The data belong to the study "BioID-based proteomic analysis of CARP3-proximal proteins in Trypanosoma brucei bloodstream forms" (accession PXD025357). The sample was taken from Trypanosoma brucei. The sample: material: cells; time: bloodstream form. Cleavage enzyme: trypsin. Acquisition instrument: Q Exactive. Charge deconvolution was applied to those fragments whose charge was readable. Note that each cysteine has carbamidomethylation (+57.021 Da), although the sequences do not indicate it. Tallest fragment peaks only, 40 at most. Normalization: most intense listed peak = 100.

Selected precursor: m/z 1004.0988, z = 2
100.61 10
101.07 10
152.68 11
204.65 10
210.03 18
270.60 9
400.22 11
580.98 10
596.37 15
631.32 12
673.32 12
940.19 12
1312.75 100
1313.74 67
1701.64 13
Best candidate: VAALQLVPLLAASALTSSGPK
Assignment confidence: possible, 60%
Runners-up: anything else (possible, 40%)
Measured neutral mass: 2006.183 Da
Fragment ions:
immonium Q 101.07
b6 596.37
y14 1312.75